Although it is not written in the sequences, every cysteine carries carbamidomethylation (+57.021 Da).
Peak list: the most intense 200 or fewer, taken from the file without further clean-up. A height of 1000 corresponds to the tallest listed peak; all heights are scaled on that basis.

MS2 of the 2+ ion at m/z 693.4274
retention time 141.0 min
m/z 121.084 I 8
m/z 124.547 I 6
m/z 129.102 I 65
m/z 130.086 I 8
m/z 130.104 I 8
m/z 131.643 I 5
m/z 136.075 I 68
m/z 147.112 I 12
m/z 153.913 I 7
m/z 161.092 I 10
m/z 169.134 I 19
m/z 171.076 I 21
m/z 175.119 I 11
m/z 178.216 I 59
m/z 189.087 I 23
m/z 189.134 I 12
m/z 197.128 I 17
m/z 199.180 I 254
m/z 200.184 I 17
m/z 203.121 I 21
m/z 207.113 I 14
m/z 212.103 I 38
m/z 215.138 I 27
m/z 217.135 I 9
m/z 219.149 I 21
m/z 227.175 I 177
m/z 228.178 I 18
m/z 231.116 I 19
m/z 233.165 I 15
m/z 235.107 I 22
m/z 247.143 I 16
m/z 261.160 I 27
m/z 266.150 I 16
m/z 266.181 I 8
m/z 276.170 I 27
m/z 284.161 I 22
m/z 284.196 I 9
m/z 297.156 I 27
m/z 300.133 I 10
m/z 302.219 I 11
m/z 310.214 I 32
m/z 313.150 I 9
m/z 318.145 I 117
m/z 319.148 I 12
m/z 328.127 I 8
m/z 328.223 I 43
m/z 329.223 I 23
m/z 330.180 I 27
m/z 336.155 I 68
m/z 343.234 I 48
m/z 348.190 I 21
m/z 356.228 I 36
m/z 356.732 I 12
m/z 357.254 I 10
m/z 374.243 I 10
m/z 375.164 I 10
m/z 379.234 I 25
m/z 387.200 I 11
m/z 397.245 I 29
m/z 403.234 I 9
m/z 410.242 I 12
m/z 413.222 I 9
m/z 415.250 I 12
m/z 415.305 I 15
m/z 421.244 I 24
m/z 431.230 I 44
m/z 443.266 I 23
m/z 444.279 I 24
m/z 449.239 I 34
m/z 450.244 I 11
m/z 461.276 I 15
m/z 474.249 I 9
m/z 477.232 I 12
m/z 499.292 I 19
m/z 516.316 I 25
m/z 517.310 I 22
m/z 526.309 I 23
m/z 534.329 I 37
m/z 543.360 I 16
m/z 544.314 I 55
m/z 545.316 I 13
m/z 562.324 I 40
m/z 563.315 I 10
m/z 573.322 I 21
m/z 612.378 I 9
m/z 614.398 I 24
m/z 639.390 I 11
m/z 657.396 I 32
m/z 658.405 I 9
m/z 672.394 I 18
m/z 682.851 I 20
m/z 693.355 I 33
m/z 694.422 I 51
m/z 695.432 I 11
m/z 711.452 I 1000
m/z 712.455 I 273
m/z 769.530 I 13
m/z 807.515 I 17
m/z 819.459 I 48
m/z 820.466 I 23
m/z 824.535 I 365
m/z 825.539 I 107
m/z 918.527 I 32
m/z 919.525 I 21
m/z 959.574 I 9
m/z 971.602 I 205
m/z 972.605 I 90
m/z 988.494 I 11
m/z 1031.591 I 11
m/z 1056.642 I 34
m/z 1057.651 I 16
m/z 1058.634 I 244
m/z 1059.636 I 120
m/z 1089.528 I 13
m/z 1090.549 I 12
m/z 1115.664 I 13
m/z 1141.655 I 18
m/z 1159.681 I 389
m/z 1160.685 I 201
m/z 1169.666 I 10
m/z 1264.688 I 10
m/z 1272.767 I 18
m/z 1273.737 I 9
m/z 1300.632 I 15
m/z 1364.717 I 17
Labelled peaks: 189.134 = y1 +R(me) | 302.219 = y2 +L | 415.305 = y3 +L | 543.360 = y4 +Q | 614.398 = y5 +A | 711.452 = y6 +P | 356.228 = y6^2 | 824.535 = y7 +L | 971.602 = y8 +F | 1058.634 = y9 +S | 1159.681 = y10 +T | 1272.767 = y11 +L | 227.175 = b2 +LL | 328.223 = b3 +T | 415.250 = b4 +S | 562.324 = b5 +F | 807.515 = y7-17 | 310.214 = b3-18 | 397.245 = b4-18 | 544.314 = b5-18 | 657.396 = b6-18 | 199.180 = a2 | 534.329 = a5 | 161.092 = internal TS-28 | 171.076 = internal TS-18 | 189.087 = internal TS | 197.128 = internal LT-18 | 207.113 = internal SF-28 | 215.138 = internal LT | 233.165 = internal FL-28 | 235.107 = internal SF | 261.160 = internal FL | 297.156 = internal PAQ | 318.145 = internal TSF-18 | 330.180 = internal SFL-18 | 336.155 = internal TSF | 348.190 = internal SFL | 410.242 = internal LPAQ | 449.239 = internal LTSF | 200.184 = a2+i | 228.178 = b2+i | 319.148 = internal TSF-18+i | 356.732 = y6^2+i | 450.244 = internal LTSF+i | 545.316 = b5-18+i | 658.405 = b6-18+i | 712.455 = y6+i | 825.539 = y7+i | 972.605 = y8+i | 1059.636 = y9+i | 1160.685 = y10+i
Likeliest peptide: LLTSFLPAQLLR(me)
Probability correct: 90%
Modifications: methylation on R12
Chemical formula: C66H112N16O16
Theoretical neutral mass: 1384.8442 Da
Explained intensity: 76%
Cleavages seen: 11 of 11

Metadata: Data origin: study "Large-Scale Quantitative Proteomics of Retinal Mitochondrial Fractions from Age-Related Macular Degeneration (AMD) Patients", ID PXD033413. Sample species: Homo sapiens. Experimental condition: material: retinal pigment epithelium, organelle-enriched fraction; clinical group: no AMD (Minnesota Grading System stage 1). Protease used: trypsin. Instrument for these spectra: Orbitrap Fusion Lumos.